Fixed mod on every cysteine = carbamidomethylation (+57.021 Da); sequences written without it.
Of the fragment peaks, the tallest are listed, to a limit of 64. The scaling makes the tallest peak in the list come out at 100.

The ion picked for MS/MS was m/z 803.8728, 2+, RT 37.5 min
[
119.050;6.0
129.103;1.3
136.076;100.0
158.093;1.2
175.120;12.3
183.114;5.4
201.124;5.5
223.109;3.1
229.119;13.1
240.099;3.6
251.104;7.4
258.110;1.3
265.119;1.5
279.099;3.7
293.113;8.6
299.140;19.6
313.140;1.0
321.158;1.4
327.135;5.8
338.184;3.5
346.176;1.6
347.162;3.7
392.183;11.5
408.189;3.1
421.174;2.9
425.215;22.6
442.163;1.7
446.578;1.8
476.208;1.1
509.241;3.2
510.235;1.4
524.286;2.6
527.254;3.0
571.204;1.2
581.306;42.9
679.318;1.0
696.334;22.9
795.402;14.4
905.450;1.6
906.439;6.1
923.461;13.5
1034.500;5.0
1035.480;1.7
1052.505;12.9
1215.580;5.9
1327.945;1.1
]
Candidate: LDYYEQVDGVSYR (99%)
Mods: none
Elemental formula: C72H103N17O25
Error: -0.0 ppm
Bonds covered: 11 of 12
Protein match: Torsin-1B (TOR1B, O14657)
Residues: 194-206
Species: Homo sapiens
Measured neutral mass: 1605.731 Da
Stretches of unproven order: L1-D2
Peaks accounted for: imm. Y = 136.076; y1-NH3 = 158.093; y1 = 175.120; a2 = 201.124; int(SY-CO) = 223.109; b2 = 229.119; int(EQ-H2O) = 240.099; int(SY) = 251.104; int(EQ) = 258.110; int(YE-CO) = 265.119; int(DY) = 279.099; int(YE) = 293.113; int(YY-CO) = 299.140; y2-NH3 = 321.158; int(YY) = 327.135; y2 = 338.184; b3 = 392.183; y3-NH3 = 408.189; int(YEQ) = 421.174; y3 = 425.215; int(DYY) = 442.163; y4 = 524.286; int(DYYE) = 571.204; y5 = 581.306; y6 = 696.334; y7 = 795.402; y8-H2O = 905.450; y8-NH3 = 906.439; y8 = 923.461; y9-H2O = 1034.500; y9-NH3 = 1035.480; y9 = 1052.505; y10 = 1215.580

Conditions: Source organism: Homo sapiens. Precursors were fragmented using HCD.